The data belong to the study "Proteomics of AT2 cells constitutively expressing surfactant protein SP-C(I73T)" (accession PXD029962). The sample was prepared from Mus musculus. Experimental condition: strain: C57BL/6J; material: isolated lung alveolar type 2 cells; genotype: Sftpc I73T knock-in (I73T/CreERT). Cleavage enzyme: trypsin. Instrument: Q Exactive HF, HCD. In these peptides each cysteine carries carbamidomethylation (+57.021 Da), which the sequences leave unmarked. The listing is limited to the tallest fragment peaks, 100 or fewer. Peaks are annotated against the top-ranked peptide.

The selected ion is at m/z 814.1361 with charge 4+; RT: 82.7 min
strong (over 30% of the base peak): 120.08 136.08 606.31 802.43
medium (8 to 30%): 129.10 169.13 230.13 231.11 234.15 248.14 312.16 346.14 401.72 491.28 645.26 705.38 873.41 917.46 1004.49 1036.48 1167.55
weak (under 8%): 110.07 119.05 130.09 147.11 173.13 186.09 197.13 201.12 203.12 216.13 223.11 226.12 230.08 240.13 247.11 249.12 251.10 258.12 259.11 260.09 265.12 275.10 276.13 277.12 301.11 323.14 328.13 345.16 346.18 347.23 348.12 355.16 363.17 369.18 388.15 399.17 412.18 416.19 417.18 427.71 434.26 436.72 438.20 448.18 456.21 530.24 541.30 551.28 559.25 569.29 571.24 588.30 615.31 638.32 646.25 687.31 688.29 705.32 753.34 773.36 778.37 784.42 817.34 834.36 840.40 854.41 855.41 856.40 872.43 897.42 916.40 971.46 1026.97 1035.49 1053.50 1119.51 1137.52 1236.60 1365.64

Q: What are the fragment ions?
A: 120.08 F immonium; 129.10 y1-H2O; 130.09 y1-NH3; 136.08 Y immonium; 147.11 y1; 169.13 int(PV-CO); 173.13 int(TV-CO); 197.13 int(PV); 201.12 int(TV); 216.13 y2-H2O; 223.11 int(YS-CO); 230.08 int(ND); 234.15 y2; 247.11 int(YT-H2O); 248.14 a2; 249.12 int(FE-CO); 251.10 int(YS); 258.12 b2-H2O; 259.11 b2-NH3; 260.09 int(DGS); 265.12 int(YT); 276.13 b2; 277.12 int(FE); 301.11 int(AND); 312.16 int(DPV); 345.16 b3-H2O; 346.14 b3-NH3; 347.23 y3; 363.17 b3; 369.18 int(PVDG); 388.15 int(SAND); 401.72 y8++; 416.19 b4-H2O; 417.18 b4-NH3; 434.26 y4; 436.72 b8-H2O++; 448.18 int(ADNF); 456.21 int(PVDGS); 491.28 y5; 530.24 b5-H2O; 569.29 int(PVDGSI); 588.30 y6-H2O; 606.31 y6; 645.26 b6-H2O; 646.25 b6-NH3; 705.38 y7; 773.36 b7-H2O; 784.42 y8-H2O; 802.43 y8; 840.40 b15-NH3++; 872.43 b8-H2O; 873.41 b8-NH3; 897.42 b16-NH3++; 917.46 y9; 1004.49 y10; 1035.49 b9-H2O; 1036.48 b28+++; 1053.50 b9; 1137.52 b10-NH3; 1167.55 y11; 1236.60 b11-NH3; 1365.64 b12-NH3

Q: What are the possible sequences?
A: QFSANDKVYTVEKADNFEYSDPVDGSISK
Confidence in the match: almost certain

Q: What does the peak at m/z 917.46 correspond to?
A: The signal at m/z 917.46 is annotated y9: the last 9 residues (DPVDGSISK), charge 1+.

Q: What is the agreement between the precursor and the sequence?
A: The theoretical value, m/z 814.1347, yields a relative error of +1.7 ppm.

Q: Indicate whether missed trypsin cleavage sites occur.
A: Missed cleavage count: 2; located after K7 and K13.